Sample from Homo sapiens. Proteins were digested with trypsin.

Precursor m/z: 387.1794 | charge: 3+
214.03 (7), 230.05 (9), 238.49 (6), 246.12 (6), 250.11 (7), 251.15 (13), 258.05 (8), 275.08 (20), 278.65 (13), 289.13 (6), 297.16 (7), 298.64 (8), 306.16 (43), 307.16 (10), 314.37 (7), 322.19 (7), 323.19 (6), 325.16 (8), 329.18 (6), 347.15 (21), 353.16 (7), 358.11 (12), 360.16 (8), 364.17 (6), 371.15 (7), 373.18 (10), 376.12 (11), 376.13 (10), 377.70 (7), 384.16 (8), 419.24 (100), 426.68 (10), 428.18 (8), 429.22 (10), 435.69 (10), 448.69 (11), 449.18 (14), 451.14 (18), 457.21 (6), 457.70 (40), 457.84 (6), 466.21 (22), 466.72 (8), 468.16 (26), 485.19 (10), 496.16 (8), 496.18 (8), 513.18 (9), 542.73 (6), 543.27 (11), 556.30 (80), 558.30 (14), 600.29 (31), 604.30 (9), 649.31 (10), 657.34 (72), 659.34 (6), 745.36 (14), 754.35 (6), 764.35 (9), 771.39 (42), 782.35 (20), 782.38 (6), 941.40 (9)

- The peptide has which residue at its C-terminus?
  R, arginine.

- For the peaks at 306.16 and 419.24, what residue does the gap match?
  A difference of 113.08 is observed; it matches leucine or isoleucine (L/I), residue mass 113.08.

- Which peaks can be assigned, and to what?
  251.15 → internal HL
275.08 → internal C[+57.0215]N
278.65 → y4++
289.13 → y2-NH3
306.16 → y2
329.18 → y5++
371.15 → b6++
419.24 → y3
457.21 → y7-H2O++
457.70 → y7-NH3++
466.21 → y7++
513.18 → internal C[+57.0215]NTH
556.30 → y4
657.34 → y5
754.35 → y6-NH3
771.39 → y6

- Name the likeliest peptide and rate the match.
  DLC[+57.0215]NTHLMR
Estimated probability: 0.99
Other candidates: none in contention

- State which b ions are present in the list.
  b6.

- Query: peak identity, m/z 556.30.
  m/z 556.30 = y4; the last 4 residues (HLMR), charge 1+.

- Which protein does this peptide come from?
  DNA-dependent protein kinase catalytic subunit (PRKDC, P78527), residues 1362 to 1370.

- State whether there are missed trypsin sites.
  Missed cleavages: none.